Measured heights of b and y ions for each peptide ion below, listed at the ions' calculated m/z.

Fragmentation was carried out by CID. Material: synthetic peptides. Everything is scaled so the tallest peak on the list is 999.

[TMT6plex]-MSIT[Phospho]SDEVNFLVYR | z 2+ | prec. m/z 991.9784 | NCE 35
338.182	60	y(2)
361.211	100	b(1)
437.251	20	y(3)
448.243	120	b(2)
550.335	60	y(4)
561.327	170	b(3)
577.796	40	y(9)++
621.312	30	y(10)++
697.403	130	y(5)
742.341	80	b(4)
768.361	50	y(12)++
811.446	230	y(6)
829.373	90	b(5)
910.515	300	y(7)
944.400	669	b(6)
1039.557	500	y(8)
1073.442	130	b(7)
1154.584	200	y(9)
1172.511	110	b(8)
1241.616	999	y(10)
1286.554	50	b(9)
1422.630	60	y(11)
1433.622	30	b(10)
1535.714	40	y(12)
1546.706	30	b(11)
1622.746	60	y(13)
1645.775	40	b(12)
1808.838	40	b(13)

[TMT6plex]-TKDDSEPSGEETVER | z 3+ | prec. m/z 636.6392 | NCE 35
230.160	10	b(2)++
304.162	20	y(2)
403.230	20	y(3)
453.224	160	b(6)++
459.313	30	b(2)
502.238	999	y(9)++
504.278	40	y(4)
545.267	60	b(8)++
566.759	20	y(10)++
574.340	50	b(3)
610.276	30	y(11)++
689.367	40	b(4)
702.820	50	b(11)++
753.344	20	b(12)++
762.363	20	y(6)
776.399	30	b(5)
802.878	30	b(13)++
819.384	60	y(7)
867.399	30	b(14)++
905.441	350	b(6)
906.416	180	y(8)
1003.469	260	y(9)

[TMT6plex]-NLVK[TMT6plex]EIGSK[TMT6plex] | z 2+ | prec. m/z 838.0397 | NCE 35
317.210	30	y(4)++
344.213	350	b(1)
376.276	400	y(1)
457.297	519	b(2)
463.308	250	y(2)
520.329	999	y(3)
521.837	300	b(5)++
556.366	460	b(3)
560.361	190	y(6)++
578.379	150	b(6)++
606.889	120	b(7)++
609.895	110	y(7)++
633.413	899	y(4)
650.405	150	b(8)++
666.437	350	y(8)++
762.456	569	y(5)
913.624	480	b(4)
1042.666	979	b(5)
1119.714	689	y(6)
1155.750	819	b(6)
1212.772	270	b(7)
1218.782	440	y(7)
1299.804	260	b(8)
1331.866	300	y(8)

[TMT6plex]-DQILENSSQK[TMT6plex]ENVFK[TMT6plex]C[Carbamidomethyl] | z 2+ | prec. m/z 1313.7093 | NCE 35
473.256	220	b(2)
536.306	170	y(2)
586.340	290	b(3)
683.375	320	y(3)
699.424	260	b(4)
755.926	10	y(8)++
782.443	140	y(4)
799.442	30	y(9)++
801.449	40	b(10)++
828.466	430	b(5)
842.958	90	y(10)++
865.970	40	b(11)++
896.486	330	y(5)
899.980	260	y(11)++
922.991	110	b(12)++
942.509	260	b(6)
964.501	130	y(12)++
972.526	130	b(13)++
1021.043	250	y(13)++
1025.529	260	y(6)
1029.541	150	b(7)
1046.060	160	b(14)++
1077.585	100	y(14)++
1116.573	100	b(8)
1141.614	619	y(15)++
1224.689	999	b(15)++
1244.632	140	b(9)
1382.787	260	y(7)
1510.845	70	y(8)
1597.877	180	y(9)
1601.890	170	b(10)
1684.909	230	y(10)
1730.932	280	b(11)
1798.952	330	y(11)
1844.975	170	b(12)
1927.995	190	y(12)
1944.044	200	b(13)

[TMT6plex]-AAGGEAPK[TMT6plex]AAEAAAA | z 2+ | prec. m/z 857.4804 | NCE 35
301.207	130	b(1)
372.244	40	b(2)
429.266	70	b(3)
486.287	40	b(4)
514.801	90	y(9)++
550.319	30	y(10)++
570.843	60	b(8)++
574.283	30	y(7)
606.361	130	b(9)++
614.840	20	y(11)++
615.330	300	b(5)
641.880	150	b(10)++
643.351	40	y(12)++
671.862	140	y(13)++
686.367	230	b(6)
706.401	609	b(11)++
707.380	110	y(14)++
741.919	500	b(12)++
777.438	999	b(13)++
783.420	240	b(7)
812.957	739	b(14)++
931.541	40	y(8)
1028.594	150	y(9)
1099.631	160	y(10)
1140.678	20	b(8)
1228.673	30	y(11)
1282.752	30	b(10)
1285.695	20	y(12)
1342.716	30	y(13)
1413.754	60	y(14)

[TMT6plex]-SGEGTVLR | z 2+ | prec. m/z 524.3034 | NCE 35
175.119	320	y(1)
273.174	10	y(5)++
288.203	60	y(2)
317.202	80	b(1)
366.206	10	y(7)++
374.224	50	b(2)
387.271	30	y(3)
488.319	70	y(4)
503.266	999	b(3)
545.341	460	y(5)
560.288	90	b(4)
661.335	390	b(5)
674.383	40	y(6)
731.405	180	y(7)
760.404	779	b(6)
873.488	500	b(7)

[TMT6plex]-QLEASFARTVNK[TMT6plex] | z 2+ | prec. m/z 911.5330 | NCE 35
358.229	659	b(1)
376.276	410	y(1)
459.290	30	y(6)++
471.313	430	b(2)
490.319	300	y(2)
532.824	50	y(7)++
566.819	70	b(8)++
576.340	60	y(8)++
589.387	300	y(3)
600.355	829	b(3)
611.859	819	y(9)++
617.343	10	b(9)++
666.877	50	b(10)++
671.393	380	b(4)
676.380	80	y(10)++
690.435	460	y(4)
723.899	669	b(11)++
732.922	659	y(11)++
758.425	330	b(5)
846.536	240	y(5)
905.493	50	b(6)
917.573	120	y(6)
976.530	170	b(7)
1064.641	240	y(7)
1132.631	190	b(8)
1151.673	490	y(8)
1222.711	999	y(9)
1233.679	140	b(9)
1332.747	150	b(10)
1351.753	460	y(10)
1446.790	470	b(11)
1464.837	789	y(11)

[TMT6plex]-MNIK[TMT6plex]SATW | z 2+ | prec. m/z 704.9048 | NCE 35
306.145	20	y(2)
361.211	80	b(1)
377.182	10	y(3)
464.214	10	y(4)
473.301	230	b(4)++
475.254	130	b(2)
516.817	260	b(5)++
524.803	30	y(7)++
552.336	789	b(6)++
588.338	390	b(3)
602.860	999	b(7)++
821.472	170	y(5)
934.556	80	y(6)
945.596	40	b(4)
1032.628	40	b(5)
1048.599	220	y(7)
1103.665	30	b(6)
1204.712	20	b(7)

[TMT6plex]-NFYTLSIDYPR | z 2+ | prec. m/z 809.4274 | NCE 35
272.172	30	y(2)
344.213	70	b(1)
435.235	759	y(3)
491.282	90	b(2)
550.262	30	y(4)
654.345	120	b(3)
663.346	20	y(5)
750.378	60	y(6)
755.393	100	b(4)
863.462	50	y(7)
868.477	100	b(5)
955.509	90	b(6)
964.510	90	y(8)
1068.593	40	b(7)
1127.573	120	y(9)
1183.620	999	b(8)
1274.642	100	y(10)
1346.683	90	b(9)
1443.736	20	b(10)

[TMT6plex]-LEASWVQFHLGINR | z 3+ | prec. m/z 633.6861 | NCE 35
230.137	80	y(4)++
286.679	20	y(5)++
289.162	60	y(2)
343.254	60	b(1)
355.209	270	y(6)++
402.246	110	y(3)
428.743	200	y(7)++
459.267	999	y(4)
472.297	120	b(2)
492.772	90	y(8)++
542.307	150	y(9)++
543.334	280	b(3)
572.352	839	y(5)
664.353	509	b(9)++
678.862	30	y(11)++
709.410	779	y(6)
714.381	90	y(12)++
720.896	599	b(10)++
749.406	220	b(11)++
778.902	50	y(13)++
805.948	230	b(12)++
816.445	739	b(5)
856.479	599	y(7)
862.970	200	b(13)++
915.514	370	b(6)
984.537	320	y(8)
1043.572	310	b(7)
1083.606	40	y(9)
1190.641	250	b(8)

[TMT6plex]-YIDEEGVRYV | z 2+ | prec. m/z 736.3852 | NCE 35
281.150	20	y(2)
393.234	121	b(1)
437.251	20	y(3)
506.318	71	b(2)
536.319	20	y(4)
593.341	363	y(5)
596.314	484	b(8)++
621.345	999	b(3)
677.846	353	b(9)++
722.383	252	y(6)
750.387	172	b(4)
851.426	838	y(7)
879.430	303	b(5)
936.451	151	b(6)
966.453	101	y(8)
1035.520	111	b(7)
1079.537	131	y(9)

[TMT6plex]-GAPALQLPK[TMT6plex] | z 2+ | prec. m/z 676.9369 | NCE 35
287.192	130	b(1)
358.229	290	b(2)
376.276	120	y(1)
455.282	30	b(3)
473.328	999	y(2)
498.326	50	y(7)++
526.319	150	b(4)
533.845	10	y(8)++
586.413	200	y(3)
639.403	220	b(5)
714.471	120	y(4)
767.461	529	b(6)
827.555	90	y(5)
880.545	629	b(7)
898.592	40	y(6)
977.598	20	b(8)
995.645	619	y(7)
1066.682	40	y(8)

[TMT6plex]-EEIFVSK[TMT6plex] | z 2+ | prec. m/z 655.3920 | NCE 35
355.226	50	y(4)++
359.213	340	b(1)
376.276	270	y(1)
411.768	50	y(5)++
463.308	679	y(2)
476.289	110	y(6)++
488.255	999	b(2)
562.376	380	y(3)
601.339	679	b(3)
709.445	739	y(4)
748.408	470	b(4)
822.529	939	y(5)
847.476	440	b(5)
934.508	609	b(6)
951.571	390	y(6)